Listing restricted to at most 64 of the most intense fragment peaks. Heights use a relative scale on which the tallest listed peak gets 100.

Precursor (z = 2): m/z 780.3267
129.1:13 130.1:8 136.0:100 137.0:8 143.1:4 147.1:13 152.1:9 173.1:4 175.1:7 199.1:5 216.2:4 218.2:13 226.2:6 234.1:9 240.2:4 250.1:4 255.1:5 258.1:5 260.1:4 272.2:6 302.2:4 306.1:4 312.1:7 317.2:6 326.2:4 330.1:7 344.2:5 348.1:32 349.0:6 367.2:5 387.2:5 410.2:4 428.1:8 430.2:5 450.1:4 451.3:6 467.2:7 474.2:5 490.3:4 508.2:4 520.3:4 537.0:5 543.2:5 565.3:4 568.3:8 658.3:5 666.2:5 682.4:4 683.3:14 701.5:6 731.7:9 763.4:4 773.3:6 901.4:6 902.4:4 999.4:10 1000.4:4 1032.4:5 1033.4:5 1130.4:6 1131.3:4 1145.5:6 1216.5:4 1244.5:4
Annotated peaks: 147.1 y1, 218.2 y2, 317.2 y3, 430.2 y4, 272.2 b2, 474.2 b4, 999.4 b8, 1130.4 b9, 129.1 y1-H2O, 255.1 b2-NH3, 543.2 b5-H3PO4, 658.3 b6-H3PO4, 773.3 b7-H3PO4, 387.2 b7-H3PO4^2, 901.4 b8-H3PO4, 1032.4 b9-H3PO4, 1145.5 b10-H3PO4, 1244.5 b11-H3PO4, 731.7 prec-H3PO4^2, 1000.4 b8 13C, 1131.3 b9 13C
ID: DRSDS[+79.9663]DDQMLVAK (highly likely)
Modified residues: phosphorylation on S5
Chemical formula: C58H99N18O28PS
Intensity explained: 28%
Bonds covered: 7 of 12
Source protein: G patch domain-containing protein 2 (Gpatch2, Q7TQC7)
Position in protein: 112-124
Protein's organism: Mus musculus
Stretches of unproven order: D1-R2, S3-D4, S5-Q8

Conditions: Sample source (organism): Mus musculus. Spectrometer: Orbitrap Fusion Lumos. Fragments were measured at unit resolution, so match them within 0.5 m/z.